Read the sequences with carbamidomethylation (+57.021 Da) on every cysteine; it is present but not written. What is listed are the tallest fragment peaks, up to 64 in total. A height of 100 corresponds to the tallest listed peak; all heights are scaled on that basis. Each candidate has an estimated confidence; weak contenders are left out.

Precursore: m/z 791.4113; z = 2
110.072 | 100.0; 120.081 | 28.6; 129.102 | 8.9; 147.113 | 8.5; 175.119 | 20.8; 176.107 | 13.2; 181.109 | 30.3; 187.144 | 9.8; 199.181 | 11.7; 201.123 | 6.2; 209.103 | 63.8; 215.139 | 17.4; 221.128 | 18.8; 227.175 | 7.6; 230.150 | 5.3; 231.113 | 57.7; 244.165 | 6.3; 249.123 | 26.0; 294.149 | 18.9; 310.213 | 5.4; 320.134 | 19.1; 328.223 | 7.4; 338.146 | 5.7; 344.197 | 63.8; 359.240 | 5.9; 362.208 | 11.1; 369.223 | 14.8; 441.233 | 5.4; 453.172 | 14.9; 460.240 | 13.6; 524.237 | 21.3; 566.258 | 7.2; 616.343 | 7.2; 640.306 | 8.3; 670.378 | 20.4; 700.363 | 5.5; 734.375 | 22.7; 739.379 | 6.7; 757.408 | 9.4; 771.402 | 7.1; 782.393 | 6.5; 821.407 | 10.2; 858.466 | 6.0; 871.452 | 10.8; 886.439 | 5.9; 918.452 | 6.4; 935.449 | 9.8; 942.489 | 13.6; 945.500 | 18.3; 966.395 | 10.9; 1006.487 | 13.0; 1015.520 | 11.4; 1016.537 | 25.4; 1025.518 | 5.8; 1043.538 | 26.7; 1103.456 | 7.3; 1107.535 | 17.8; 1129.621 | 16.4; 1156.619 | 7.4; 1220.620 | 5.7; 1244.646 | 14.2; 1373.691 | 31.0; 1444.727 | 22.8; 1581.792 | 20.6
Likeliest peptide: FTLLTANSPITEM[+15.9949]K (0.99)
Precursor mass error: -2.5 ppm; Bond coverage: 11 of 13; Precursor neutral mass: 1580.808 Da; Stretches of unproven order: F1-T2, T11-E12
Annotation: 120.081 (imm F); 129.102 (y1-H2O); 147.113 (y1); 221.128 (a2); 230.150 (y2-CH4SO); 231.113 (b2-H2O); 249.123 (b2); 294.149 (y2); 310.213 (int(TLL-H2O)); 328.223 (int(TLL)); 344.197 (b3-H2O); 362.208 (b3); 441.233 (int(PITE)); 460.240 (y4-CH4SO); 524.237 (y4); 670.378 (y6-CH4SO); 734.375 (y6); 757.408 (y7-CH4SO); 821.407 (y7); 871.452 (y8-CH4SO); 935.449 (y8); 942.489 (y9-CH4SO); 945.500 (b9); 1006.487 (y9); 1043.538 (y10-CH4SO); 1107.535 (y10); 1156.619 (y11-CH4SO); 1220.620 (y11)

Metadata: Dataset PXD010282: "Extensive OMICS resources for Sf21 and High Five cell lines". Species in the dataset: Spodoptera frugiperda and Trichoplusia ni. Experimental condition: strain: Sf21; material: cells; extract: tryptic peptides, high pH reversed-phase prefractionated; method: MaxQuant Andromeda peak list, HCD FTMS. Digestion was done with trypsin. Processing: isotope clusters collapsed and converted to charge 1; other peaks left as measured.